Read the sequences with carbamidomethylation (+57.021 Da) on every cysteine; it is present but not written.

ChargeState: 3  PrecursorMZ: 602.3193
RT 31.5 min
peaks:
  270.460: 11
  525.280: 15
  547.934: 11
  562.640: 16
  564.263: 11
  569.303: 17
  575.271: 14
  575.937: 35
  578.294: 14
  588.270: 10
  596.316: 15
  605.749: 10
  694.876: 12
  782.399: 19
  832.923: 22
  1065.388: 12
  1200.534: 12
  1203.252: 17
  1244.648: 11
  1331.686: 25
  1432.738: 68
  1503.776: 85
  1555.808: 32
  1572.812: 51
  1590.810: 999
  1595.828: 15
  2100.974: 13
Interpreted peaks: 596.316 -> precursor-H2O+++; 1244.648 -> y10; 1331.686 -> y11; 1432.738 -> y12; 1503.776 -> y13; 1572.812 -> y14-H2O; 1590.810 -> y14
Proposed peptides:
1. TISATSIRDEENTVLR, probability 0.90
Modified residues: none
Formula: C74H129N23O29
Monoisotopic mass: 1803.9327 Da
Cleavages seen: 5 of 15
Protein: Outer membrane receptor proteins, mostly Fe transport (SAMN05444388_113112, A0A1M5UEQ7)
Residues: 878-893
Order not shown by the fragments: T1-I2, I7-R16

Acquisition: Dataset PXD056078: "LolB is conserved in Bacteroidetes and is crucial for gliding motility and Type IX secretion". The sample was sourced from Flavobacterium johnsoniae. Protease: trypsin. Instrument for these spectra: timsTOF Pro.